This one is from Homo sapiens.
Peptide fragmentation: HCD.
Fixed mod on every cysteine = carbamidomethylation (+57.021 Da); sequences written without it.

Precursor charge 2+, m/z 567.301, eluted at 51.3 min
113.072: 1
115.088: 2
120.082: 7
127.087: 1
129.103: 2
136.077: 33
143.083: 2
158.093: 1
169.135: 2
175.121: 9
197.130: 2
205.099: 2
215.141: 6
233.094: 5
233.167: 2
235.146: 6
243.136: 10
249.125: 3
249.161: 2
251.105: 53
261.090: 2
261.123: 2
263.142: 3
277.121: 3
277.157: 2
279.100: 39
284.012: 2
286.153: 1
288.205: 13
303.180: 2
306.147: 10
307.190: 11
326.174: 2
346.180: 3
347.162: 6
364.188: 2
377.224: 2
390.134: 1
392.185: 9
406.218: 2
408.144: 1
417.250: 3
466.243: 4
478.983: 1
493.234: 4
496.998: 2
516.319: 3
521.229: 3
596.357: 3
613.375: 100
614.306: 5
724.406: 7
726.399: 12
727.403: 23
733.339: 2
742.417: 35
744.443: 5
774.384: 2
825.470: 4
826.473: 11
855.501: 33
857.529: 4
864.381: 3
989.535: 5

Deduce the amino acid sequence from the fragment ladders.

The precursor at m/z 567.301, charge 2+, has a neutral mass of 1132.587 Da.

y ladder from the C-terminus, baseline water + proton = 19.018:
y1 175.121: +156.103 = R
y2 288.205: +113.084 = L/I
y3 417.250: +129.045 = E
y4 516.319: +99.069 = V
y5 613.375: +97.056 = P
y6 742.417: +129.042 = E
y7 855.501: +113.084 = L/I
What is left from the last y ion to MH+: 278.09 = a gap that may be D + Y, or F + M, or M + M(+15.99) (this step gives no order)

b series, read from the N-terminus, beginning at a proton (1.007):
b2 279.100: +278.093 = a gap that may be D + Y, or F + M, or M + M(+15.99) (this step gives no order)
b3 392.185: +113.085 = L/I
b4 521.229: +129.044 = E

Result: {278.093}LEPVELR, incomplete where a mass is shown. Mass does not tell L from I, so L stands for either.

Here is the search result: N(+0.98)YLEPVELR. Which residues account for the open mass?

278.093 = N(+0.98)Y (calculated 278.090)
Total: 1132.576 Da calculated, 1132.587 Da from the precursor.

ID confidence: secure
Fragment matches: 136.077 imm(Y), 158.093 y_1-NH3, 169.135 internal PV-CO, 175.121 y_1, 197.130 internal PV, 215.141 internal LE-CO, 243.136 internal LE, 249.161 internal YL-CO, 251.105 a_2, 261.090 b_2-H2O, 277.157 internal YL, 279.100 b_2, 288.205 y_2, 307.190 y_5²⁺, 326.174 internal EPV, 364.188 a_3, 392.185 b_3, 417.250 y_3, 493.234 a_4, 516.319 y_4, 521.229 b_4, 613.375 y_5, 724.406 y_6-H2O, 742.417 y_6, 855.501 y_7